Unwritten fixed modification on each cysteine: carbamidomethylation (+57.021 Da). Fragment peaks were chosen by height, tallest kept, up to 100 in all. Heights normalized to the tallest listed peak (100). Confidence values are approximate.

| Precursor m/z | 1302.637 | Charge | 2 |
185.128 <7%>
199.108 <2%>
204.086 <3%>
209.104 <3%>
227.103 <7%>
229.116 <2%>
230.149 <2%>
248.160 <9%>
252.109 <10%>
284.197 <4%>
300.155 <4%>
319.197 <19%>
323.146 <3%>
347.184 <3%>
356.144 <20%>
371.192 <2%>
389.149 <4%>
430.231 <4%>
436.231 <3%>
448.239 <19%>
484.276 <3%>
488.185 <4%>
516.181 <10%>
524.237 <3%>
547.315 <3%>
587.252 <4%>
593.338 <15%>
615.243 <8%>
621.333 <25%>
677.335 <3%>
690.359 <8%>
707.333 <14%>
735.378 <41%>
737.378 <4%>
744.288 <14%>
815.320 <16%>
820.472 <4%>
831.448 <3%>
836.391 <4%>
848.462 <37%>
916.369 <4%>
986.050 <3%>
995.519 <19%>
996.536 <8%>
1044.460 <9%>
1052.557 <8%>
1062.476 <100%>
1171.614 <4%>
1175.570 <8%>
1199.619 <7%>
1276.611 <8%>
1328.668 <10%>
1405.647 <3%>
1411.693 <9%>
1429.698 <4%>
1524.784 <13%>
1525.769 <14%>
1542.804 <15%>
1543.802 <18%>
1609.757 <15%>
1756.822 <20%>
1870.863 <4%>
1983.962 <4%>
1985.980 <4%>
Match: LAVEAHNIFGFETIPEECVEATK
Probability correct: 99%
Lower-ranked matches: none found
Mods: only the fixed ones
Explained intensity: 87%
Backbone bonds with an ion: 18 of 22
Ion assignments: b2 (185.13), int. PE-CO (199.11), int. AH (209.10), int. PE (227.10), int. VE (229.12), y2-H2O (230.15), y2 (248.16), int. HN (252.11), b3 (284.20), int. AVE (300.16), y3 (319.20), int. AHN (323.15), int. PEE (356.14), int. AVEA (371.19), int. ECV (389.15), y4-H2O (430.23), int. AHNI (436.23), y4 (448.24), b5 (484.28), y5 (547.32), a6 (593.34), int. PEECV (615.24), b6 (621.33), y6 (707.33), b7 (735.38), int. PEECVE (744.29), a8 (820.47), b8-NH3 (831.45), y7 (836.39), b8 (848.46), b9 (995.52), y9-H2O (1044.46), b10 (1052.56), y9 (1062.48), y10 (1175.57), b11 (1199.62), y11 (1276.61), b12 (1328.67), y12 (1405.65), b13-H2O (1411.69), b13 (1429.70), b14-H2O (1524.78), b14-NH3 (1525.77), b14 (1542.80), b14 M+1 (1543.80), y14 (1609.76), y15 (1756.82), y17 (1983.96)

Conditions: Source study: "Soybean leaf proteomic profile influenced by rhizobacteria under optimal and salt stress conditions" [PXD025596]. This sample is of Glycine max origin. Sample conditions: material: leaf; setting: growth chamber, vermiculite; time: 28 days after planting. The proteins underwent trypsin digestion. Spectrometer: Q Exactive HF.